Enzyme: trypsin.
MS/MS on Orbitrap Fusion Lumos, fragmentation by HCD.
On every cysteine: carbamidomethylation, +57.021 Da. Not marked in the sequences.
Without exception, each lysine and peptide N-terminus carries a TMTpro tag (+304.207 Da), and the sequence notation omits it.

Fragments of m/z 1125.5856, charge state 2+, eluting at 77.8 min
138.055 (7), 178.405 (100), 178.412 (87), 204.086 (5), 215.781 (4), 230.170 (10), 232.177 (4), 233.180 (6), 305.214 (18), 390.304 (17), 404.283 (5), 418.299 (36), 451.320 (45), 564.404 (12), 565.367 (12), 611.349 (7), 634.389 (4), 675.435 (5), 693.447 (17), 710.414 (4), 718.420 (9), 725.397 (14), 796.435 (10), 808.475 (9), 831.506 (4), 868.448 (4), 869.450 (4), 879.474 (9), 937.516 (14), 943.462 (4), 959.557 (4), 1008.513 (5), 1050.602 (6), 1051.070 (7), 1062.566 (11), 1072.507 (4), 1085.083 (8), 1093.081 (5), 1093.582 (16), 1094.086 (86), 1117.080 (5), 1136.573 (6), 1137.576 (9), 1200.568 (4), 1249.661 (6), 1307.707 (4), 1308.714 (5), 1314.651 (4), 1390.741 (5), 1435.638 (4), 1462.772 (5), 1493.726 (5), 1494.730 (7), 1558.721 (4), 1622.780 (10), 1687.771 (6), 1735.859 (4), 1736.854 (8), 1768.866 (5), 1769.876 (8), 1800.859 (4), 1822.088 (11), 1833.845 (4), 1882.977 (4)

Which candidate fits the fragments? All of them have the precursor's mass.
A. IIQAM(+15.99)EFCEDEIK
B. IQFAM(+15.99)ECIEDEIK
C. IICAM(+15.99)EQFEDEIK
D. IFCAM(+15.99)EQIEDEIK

Option D.

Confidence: secure
Ion assignments:
ion	m/z
cleaved tag	305.214
a1	390.304
b1	418.299
y1	451.320
y2	564.404
b2	565.367
y3-H2O	675.435
y3	693.447
b3	725.397
b4	796.435
y4	808.475
b5-CH4SO	879.474
y5	937.516
b5	943.462
b6-CH4SO	1008.513
y6	1050.602
b6	1072.507
precursor-CH4SO++	1093.582
precursor-NH3++	1117.080
b7-CH4SO	1136.573
b7-CH4SO isotope	1137.576
b7	1200.568
b8-CH4SO	1249.661
y8	1307.707
y8 isotope	1308.714
y9-CH4SO	1390.741
b10-CH4SO	1493.726
b10-CH4SO isotope	1494.730
b12-CH4SO	1735.859
b12-CH4SO isotope	1736.854
y12-CH4SO	1768.866
y12-CH4SO isotope	1769.876